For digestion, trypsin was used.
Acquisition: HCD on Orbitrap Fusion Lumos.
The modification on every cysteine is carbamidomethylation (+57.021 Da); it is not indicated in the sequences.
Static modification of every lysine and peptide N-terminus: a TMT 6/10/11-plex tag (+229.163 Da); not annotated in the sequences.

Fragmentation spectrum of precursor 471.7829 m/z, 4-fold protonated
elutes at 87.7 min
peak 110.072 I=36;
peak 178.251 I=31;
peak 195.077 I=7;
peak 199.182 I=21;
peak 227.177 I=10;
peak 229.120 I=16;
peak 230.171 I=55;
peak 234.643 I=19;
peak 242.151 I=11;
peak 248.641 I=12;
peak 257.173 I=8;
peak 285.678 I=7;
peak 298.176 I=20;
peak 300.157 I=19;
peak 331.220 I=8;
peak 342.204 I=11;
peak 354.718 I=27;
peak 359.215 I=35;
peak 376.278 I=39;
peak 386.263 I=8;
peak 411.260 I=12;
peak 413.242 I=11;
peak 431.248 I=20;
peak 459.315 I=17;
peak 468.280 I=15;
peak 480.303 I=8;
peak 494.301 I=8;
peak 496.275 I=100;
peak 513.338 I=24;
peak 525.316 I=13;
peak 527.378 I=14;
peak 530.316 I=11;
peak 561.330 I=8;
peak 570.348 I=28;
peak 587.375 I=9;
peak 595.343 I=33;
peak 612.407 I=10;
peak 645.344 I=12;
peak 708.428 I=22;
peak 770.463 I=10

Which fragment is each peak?
y1 (376.28), b1 (359.22), b2 (496.28), b2^2 (248.64), b3 (595.34), b3^2 (298.18), b4 (708.43), b4^2 (354.72), b5^2 (411.26), b7^2 (525.32), y2-64 (459.32), y3-64 (587.38), a1 (331.22), a2 (468.28), int LI-28 (199.18), int LI (227.18), int LD (229.12), int IQ (242.15), int LDA (300.16), int ILD (342.20), int ILDA (413.24), H immonium (110.07), whole tag (230.17)

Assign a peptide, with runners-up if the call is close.
EHVLILDAIQM(+15.99)K
P(correct): 95%
Next best: none close

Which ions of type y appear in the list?
y1.

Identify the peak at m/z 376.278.
The m/z 376.278 peak is y1, meaning the last residue (K), charge 1+.

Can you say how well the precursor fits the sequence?
The calculated m/z is 471.7812, so the error is +3.7 ppm.